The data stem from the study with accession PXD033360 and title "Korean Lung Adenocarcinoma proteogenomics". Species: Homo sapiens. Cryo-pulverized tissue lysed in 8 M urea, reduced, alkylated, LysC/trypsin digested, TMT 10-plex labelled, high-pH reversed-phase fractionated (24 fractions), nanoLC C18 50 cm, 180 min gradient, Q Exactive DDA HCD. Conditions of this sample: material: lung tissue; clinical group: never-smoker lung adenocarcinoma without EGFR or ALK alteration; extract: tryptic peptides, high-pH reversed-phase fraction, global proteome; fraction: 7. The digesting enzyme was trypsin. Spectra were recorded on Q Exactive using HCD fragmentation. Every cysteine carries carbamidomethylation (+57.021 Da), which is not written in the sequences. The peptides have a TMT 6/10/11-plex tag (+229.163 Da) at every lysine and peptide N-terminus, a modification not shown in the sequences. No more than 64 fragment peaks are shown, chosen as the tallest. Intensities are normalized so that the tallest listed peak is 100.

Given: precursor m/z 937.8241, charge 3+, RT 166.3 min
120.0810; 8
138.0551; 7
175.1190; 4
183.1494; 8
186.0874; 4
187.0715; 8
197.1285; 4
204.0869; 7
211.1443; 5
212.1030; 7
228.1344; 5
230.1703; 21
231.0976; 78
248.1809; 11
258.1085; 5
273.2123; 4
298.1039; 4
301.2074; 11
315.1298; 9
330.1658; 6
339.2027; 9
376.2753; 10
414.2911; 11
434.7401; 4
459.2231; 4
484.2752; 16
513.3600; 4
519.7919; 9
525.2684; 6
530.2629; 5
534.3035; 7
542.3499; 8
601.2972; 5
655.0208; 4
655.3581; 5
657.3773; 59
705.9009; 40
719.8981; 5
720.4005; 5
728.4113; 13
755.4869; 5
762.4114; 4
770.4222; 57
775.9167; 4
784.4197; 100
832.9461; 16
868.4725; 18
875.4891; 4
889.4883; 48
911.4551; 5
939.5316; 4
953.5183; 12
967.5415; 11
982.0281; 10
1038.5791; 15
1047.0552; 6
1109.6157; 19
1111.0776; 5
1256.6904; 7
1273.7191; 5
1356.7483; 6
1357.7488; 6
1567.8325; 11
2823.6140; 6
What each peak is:
231.10: y2
330.17: y3
301.21: b1
414.29: b2
542.35: b3
657.38: b4
868.47: b6
967.54: b7
1038.58: b8
1109.62: b9
1256.69: b10
1567.83: b13-CH4SO
273.21: a1
228.13: internal-AGV
258.11: internal-GEA
315.13: internal-QGE
339.20: internal-PIQ
525.27: internal-PIQGE
120.08: immonium F
230.17: tag ion
Top hit: ALQDPNVAAFM(ox)VEPIQGEAGVVVPD
Confidence: 0.80
Close rivals: ALQDPNVAAFMVEP(ox)IQGEAGVVVPD [0.10]
Same sequence; the site is what is uncertain.
Protein: Ornithine aminotransferase, mitochondrial (OAT, P04181)
Organism: Homo sapiens
Observed mass: 2810.450 Da